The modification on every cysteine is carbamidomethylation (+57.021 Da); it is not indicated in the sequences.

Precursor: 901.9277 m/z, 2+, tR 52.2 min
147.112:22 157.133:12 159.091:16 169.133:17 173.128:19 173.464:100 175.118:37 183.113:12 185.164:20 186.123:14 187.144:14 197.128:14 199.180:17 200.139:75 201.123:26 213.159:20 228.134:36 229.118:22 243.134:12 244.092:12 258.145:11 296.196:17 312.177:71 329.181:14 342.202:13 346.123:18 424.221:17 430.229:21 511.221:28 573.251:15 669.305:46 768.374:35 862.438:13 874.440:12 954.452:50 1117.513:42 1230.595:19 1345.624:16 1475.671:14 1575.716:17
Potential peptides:
* NITEDLYWVGANDHR: 99%
PTMs: none
Molecular formula: C79H115N23O26
Matched intensity: 55%
Bond coverage: 10 of 14
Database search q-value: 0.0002
Order not fixed by the main ion series: N1-I2, G10-D13
What each peak is:
y1	175.12
y2	312.18
y6	669.31
y7	768.37
y8	954.45
y9	1117.51
y10	1230.60
y11	1345.62
y13	1575.72
b2	228.13
b3	329.18
b5	573.25
a2	200.14
DL-28 internal	201.12
DL internal	229.12
TED internal	346.12
immonium W	159.09

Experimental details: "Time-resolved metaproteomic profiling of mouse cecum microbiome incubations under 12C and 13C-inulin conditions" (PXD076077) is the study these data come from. Mouse cecal microbial communities were incubated anaerobically in diluted medium with inulin, either unlabeled or uniformly 13C-labeled, to trace substrate assimilation into proteins by proteomic stable isotope probing. Samples were taken over a 24-hour time course (0–24 h) with biological replicates and analysed by label-free metaproteomics. The protein sample was treated with trypsin for digestion. Which instrument and fragmentation? Orbitrap Fusion and HCD.